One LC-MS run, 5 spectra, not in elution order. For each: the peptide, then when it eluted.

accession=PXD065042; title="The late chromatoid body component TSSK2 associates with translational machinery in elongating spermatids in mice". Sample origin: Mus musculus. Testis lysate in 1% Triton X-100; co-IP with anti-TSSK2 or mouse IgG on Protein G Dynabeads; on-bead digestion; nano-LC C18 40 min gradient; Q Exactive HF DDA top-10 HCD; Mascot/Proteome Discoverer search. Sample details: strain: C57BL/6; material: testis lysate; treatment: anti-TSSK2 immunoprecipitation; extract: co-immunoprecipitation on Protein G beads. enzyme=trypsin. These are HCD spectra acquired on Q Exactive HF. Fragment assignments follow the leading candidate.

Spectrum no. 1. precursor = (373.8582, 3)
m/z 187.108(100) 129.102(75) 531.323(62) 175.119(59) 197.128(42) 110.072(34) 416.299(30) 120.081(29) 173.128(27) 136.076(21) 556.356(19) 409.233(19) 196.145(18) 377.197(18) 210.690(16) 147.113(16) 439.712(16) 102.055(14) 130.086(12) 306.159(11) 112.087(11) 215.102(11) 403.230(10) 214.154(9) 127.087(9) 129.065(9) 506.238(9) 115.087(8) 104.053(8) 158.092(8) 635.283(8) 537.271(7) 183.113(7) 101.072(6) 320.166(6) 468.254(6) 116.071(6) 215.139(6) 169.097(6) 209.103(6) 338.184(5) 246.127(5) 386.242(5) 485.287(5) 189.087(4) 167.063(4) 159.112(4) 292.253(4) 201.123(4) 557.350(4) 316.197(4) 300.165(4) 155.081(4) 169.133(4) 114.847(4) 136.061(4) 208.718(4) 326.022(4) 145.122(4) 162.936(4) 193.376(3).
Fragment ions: 175.119 y1 +R, 306.159 y2 +M, 377.197 y3 +A, 506.238 y4 +E, 635.283 y5 +E, 439.712 y7(2+) +SR, 485.287 b4, 158.092 y1-NH3, 468.254 b4-NH3, 101.072 a1, 214.154 a2, 102.055 Imm-E, 104.053 Imm-M, 112.087 Imm-R-NH3
Best match: QISREEAMR
P(correct): 99%
Retention time: 7.7 min

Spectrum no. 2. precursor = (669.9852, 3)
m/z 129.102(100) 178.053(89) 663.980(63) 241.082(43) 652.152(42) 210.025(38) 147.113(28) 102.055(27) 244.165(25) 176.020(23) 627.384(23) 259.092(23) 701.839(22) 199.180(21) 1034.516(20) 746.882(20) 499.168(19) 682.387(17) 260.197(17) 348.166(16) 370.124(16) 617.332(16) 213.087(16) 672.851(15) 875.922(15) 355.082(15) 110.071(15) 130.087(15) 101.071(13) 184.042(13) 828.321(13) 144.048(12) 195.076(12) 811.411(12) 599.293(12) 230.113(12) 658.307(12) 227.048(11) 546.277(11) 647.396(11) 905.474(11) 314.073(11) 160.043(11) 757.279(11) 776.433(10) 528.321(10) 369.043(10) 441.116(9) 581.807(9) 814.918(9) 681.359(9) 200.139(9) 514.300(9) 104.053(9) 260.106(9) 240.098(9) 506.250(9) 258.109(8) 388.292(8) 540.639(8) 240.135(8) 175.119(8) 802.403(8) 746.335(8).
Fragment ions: 147.113 y1 +K, 260.197 y2 +I, 388.292 y3 +K, 647.396 y5 +MQ, 776.433 y6 +E, 905.474 y7 +E, 1034.516 y8 +E, 581.807 y9(2+) +K, 617.332 y10(2+) +A, 681.359 y11(2+) +Q, 746.882 y12(2+) +M, 875.922 y14(2+) +EE, 258.109 b2 +QE, 129.102 y1-H2O, 130.087 y1-NH3, 672.851 y11-NH3(2+), 802.403 y13-H2O(2+), 240.098 b2-H2O, 241.082 b2-NH3, 370.124 b3-NH3, 499.168 b4-NH3, 757.279 b6-H2O, 828.321 b7-H2O, 101.071 a1, 230.113 a2, 663.980 p-H2O(3+), 102.055 Imm-E, 104.053 Imm-M
Best match: QEEEMQAKEEEMQKIK
P(correct): 99%
Retention time: 14.2 min

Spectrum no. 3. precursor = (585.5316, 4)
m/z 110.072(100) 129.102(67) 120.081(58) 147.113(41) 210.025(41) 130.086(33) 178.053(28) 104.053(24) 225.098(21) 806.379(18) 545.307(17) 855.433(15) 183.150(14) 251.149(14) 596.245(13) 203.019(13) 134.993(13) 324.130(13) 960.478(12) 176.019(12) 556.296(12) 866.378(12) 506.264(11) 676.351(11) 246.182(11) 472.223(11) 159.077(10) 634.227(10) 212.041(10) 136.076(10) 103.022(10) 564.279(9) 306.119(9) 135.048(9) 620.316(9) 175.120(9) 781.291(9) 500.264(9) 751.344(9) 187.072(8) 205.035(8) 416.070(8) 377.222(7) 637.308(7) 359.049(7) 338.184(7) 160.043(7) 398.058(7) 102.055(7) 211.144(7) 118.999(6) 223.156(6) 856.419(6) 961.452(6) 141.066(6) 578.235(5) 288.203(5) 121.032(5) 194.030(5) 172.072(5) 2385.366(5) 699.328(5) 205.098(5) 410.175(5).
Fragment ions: 147.113 y1 +K, 246.182 y2 +V, 377.222 y3 +M, 506.264 y4 +E, 637.308 y5 +M, 751.344 y6 +N, 866.378 y7 +D, 187.072 b2 +GE, 324.130 b3 +H, 596.245 b6 +GNT, 806.379 b8 +PL, 472.223 b9(2+) +H, 564.279 b11(2+) +LA, 129.102 y1-H2O, 130.086 y1-NH3, 306.119 b3-H2O, 578.235 b6-H2O, 159.077 a2, 410.175 HGNT internal, 102.055 Imm-E, 104.053 Imm-M, 110.072 Imm-H
Best match: GEHGNTPLHLAMSKDNMEMVK
P(correct): 99%
Retention time: 19.9 min

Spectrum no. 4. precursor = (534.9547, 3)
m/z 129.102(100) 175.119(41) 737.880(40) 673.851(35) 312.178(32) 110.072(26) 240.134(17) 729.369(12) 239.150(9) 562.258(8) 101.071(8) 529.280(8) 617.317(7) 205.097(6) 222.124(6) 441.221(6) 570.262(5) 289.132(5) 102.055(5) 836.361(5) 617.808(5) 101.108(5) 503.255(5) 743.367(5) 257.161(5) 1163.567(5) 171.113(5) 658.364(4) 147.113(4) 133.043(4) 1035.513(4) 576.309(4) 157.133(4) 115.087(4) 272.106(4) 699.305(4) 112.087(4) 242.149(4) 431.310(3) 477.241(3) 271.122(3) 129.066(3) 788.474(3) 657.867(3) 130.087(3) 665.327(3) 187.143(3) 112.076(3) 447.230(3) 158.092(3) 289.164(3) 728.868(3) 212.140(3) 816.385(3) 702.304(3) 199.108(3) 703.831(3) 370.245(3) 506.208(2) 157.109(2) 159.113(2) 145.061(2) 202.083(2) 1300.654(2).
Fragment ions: 175.119 y1 +R, 312.178 y2 +H, 441.221 y3 +E, 570.262 y4 +E, 699.305 y5 +E, 836.361 y6 +H, 673.851 y10(2+), 737.880 y11(2+) +Q, 257.161 b2 +KQ, 370.245 b3 +I, 157.109 y1-H2O, 158.092 y1-NH3, 728.868 y11-H2O(2+), 729.369 y11-NH3(2+), 239.150 b2-H2O, 240.134 b2-NH3, 101.108 a1, 529.280 p-NH3(3+), 242.149 QI internal, 101.071 Imm-Q, 102.055 Imm-E, 110.072 Imm-H, 112.087 Imm-R-NH3
Best match: KQIQLRHEEEHR
P(correct): 99%
Retention time: 5.9 min

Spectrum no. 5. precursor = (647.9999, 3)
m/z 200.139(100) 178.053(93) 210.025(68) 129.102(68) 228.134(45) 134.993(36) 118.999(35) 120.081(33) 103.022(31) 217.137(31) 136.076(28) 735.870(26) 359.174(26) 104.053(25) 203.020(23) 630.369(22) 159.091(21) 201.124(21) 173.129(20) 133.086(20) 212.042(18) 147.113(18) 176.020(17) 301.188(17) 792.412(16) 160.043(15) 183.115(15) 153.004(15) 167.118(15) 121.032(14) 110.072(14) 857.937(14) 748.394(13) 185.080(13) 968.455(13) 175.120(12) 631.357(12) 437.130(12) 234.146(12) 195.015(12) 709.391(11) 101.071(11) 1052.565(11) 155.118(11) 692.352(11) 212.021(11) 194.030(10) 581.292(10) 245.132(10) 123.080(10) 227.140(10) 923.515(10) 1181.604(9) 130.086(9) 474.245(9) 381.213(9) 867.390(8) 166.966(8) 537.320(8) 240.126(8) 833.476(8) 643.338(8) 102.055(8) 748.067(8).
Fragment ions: 147.113 y1 +K, 234.146 y2 +S, 381.213 y3 +F, 581.292 y5 +AE, 709.391 y6 +K, 923.515 y8 +TI, 1052.565 y9 +E, 1181.604 y10 +E, 692.352 y12(2+) +TT, 735.870 y13(2+) +S, 792.412 y14(2+) +I, 857.937 y15(2+) +M, 228.134 b2 +NL, 359.174 b3 +M, 129.102 y1-H2O, 130.086 y1-NH3, 200.139 a2, 102.055 Imm-E, 104.053 Imm-M, 120.081 Imm-F
Best match: NLMISTTEETIKAEFSK
P(correct): 99%
Retention time: 31.8 min